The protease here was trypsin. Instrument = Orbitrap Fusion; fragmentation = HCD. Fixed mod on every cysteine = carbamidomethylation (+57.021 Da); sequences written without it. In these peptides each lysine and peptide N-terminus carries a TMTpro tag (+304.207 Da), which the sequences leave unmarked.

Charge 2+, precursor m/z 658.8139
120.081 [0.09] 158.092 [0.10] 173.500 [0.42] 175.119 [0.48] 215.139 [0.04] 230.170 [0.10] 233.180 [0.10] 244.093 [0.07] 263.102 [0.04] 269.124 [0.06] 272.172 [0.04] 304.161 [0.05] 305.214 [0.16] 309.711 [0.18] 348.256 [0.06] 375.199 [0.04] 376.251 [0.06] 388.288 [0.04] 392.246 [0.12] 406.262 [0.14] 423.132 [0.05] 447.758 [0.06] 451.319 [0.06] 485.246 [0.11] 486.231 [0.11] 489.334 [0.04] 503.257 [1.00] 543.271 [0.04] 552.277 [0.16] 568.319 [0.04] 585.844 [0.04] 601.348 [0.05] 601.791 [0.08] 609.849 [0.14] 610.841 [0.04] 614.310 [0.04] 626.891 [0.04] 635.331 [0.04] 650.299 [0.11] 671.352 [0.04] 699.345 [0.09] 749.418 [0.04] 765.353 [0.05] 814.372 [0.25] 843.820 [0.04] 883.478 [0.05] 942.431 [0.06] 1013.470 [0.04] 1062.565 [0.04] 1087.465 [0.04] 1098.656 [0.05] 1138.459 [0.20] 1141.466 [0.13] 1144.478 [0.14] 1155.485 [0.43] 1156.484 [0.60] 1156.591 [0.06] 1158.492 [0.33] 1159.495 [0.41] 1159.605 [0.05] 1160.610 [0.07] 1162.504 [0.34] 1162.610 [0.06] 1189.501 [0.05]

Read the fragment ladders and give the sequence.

Taking the precursor at m/z 658.8139 with its charge of 2+, we get a neutral mass of 1315.613 Da.

For the y series, read from the C-terminus and start from water plus a proton (19.018):
y1 175.119: +156.101 = R
y2 304.161: +129.042 = E
y3 375.199: +71.038 = A
y4 503.257: +128.058 = Q
y6 765.353: +262.096 = maybe D + F, or M + M; order not shown
Interval from the last y ion to the full peptide (MH+): 551.27 = maybe C(+57.02) + S, after taking off the terminal +304.21; order not shown

The b series goes from the N-terminus, and its starting value is a proton (1.007):
b1 392.246: +391.239 = S with the terminal +304.21
b2 552.277: +160.031 = C(+57.02)
b3 699.345: +147.068 = F
b4 814.372: +115.027 = D
b5 942.431: +128.059 = Q
b6 1013.470: +71.039 = A
Between the last b ion and the whole peptide (MH+ - H2O): 285.14 = maybe E + R, or V + W; order not shown

Match = SCFDQAER, mass (calc.) = 1315.615 Da.

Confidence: very strong, 99%
Annotated peaks: y4 at 503.257, y1 at 175.119, b4 at 814.372, intact tag at 305.214, b2 at 552.277, b1 at 392.246, y4-NH3 at 486.231, y4-H2O at 485.246, parent-NH3++ at 650.299, y1-NH3 at 158.092, immonium F at 120.081, b3 at 699.345, b5 at 942.431, y2 at 304.161, internal CFD at 423.132, y6 at 765.353, a3 at 671.352, b6 at 1013.470, y3 at 375.199